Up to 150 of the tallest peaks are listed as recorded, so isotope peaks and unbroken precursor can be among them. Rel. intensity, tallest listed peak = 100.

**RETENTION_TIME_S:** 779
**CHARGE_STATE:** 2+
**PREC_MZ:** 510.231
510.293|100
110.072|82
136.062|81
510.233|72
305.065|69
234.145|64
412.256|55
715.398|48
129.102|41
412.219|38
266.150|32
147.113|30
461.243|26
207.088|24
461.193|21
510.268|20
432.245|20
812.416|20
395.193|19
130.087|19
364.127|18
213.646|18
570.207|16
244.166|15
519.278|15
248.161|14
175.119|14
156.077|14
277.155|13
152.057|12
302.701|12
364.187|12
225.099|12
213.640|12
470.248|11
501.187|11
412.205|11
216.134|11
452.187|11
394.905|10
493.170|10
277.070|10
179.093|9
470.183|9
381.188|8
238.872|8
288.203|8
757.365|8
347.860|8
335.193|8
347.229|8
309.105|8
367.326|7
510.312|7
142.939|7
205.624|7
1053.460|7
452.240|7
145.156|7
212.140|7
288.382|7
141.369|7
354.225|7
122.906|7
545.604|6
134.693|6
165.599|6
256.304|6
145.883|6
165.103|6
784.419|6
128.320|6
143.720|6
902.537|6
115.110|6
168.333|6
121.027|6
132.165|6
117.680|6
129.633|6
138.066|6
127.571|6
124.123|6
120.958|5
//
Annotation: 110.072 is H immonium, 510.233 is parent^2+, 305.065 is b_2, 715.398 is y_7, 129.102 is y_1-H2O, 147.113 is y_1, 461.243 is parent-H3PO4^2+, 207.088 is b_2-H3PO4, 432.245 is y_4, 130.087 is y_1-NH3, 364.127 is internal S(+79.97)PV, 570.207 is b_5-H2O, 519.278 is y_5, 248.161 is y_2, 501.187 is b_4, 277.070 is a_2, 335.193 is y_3, 784.419 is y_8-H3PO4
Top candidate: HS(+79.97)PVSPSTK
Estimated confidence: almost certain
Chemical formula: C40H67N12O17P | Monoisotopic mass: 1018.4485 Da | Intensity explained: 37% | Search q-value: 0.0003 | Protein match: Ankyrin-2 (ANK2, Q01484) | Stretches of unproven order: H1-S2, P3-V4

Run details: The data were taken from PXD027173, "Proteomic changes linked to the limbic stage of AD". In terms of species, the sample is from Homo sapiens. Recorded for this sample: material: brain tissue, CA1 field of hippocampus; clinical group: Alzheimer's disease (Braak stage III-IV); extract: Fe(III)-IMAC phosphopeptide enrichment. Protease: trypsin. Instrument: Q Exactive HF, HCD.